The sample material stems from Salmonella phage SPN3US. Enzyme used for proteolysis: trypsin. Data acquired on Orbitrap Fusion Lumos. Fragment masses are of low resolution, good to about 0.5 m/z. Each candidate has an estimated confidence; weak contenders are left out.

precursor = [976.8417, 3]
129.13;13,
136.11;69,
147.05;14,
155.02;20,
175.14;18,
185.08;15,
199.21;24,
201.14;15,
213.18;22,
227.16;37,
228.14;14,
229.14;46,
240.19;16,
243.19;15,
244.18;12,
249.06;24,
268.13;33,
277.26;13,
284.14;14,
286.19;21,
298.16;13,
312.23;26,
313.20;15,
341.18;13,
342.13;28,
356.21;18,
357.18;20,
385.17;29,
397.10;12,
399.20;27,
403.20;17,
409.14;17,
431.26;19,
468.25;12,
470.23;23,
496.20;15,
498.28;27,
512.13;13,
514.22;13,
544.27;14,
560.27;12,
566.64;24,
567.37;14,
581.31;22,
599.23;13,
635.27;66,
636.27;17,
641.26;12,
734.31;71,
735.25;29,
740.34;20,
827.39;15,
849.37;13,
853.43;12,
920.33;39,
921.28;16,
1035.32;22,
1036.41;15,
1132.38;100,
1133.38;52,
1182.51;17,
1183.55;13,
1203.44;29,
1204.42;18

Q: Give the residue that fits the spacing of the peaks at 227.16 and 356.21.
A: Difference 129.05, in line with glutamate (E) (residue mass 129.04).

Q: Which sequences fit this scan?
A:
  ILEPGMVLTVEPGLYIAPDADVPEAYR [99%]

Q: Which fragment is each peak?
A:
Imm-Y: 136.11
y1: 175.14
b2: 227.16
b3: 356.21
y3: 409.14
y10(2+): 566.64
y5: 635.27
y5 13C: 636.27
b6: 641.26
y6: 734.31
y6 13C: 735.25
b7 or y13(2+): 740.34
y7: 849.37
b8: 853.43
y8: 920.33
y8 13C: 921.28
y9: 1035.32
y9 13C: 1036.41
y10: 1132.38
y10 13C: 1133.38
b11: 1182.51
b11 13C: 1183.55
y11: 1203.44
y11 13C: 1204.42

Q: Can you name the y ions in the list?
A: y1, y3, y5, y6, y7, y8, y9, y10 and y11.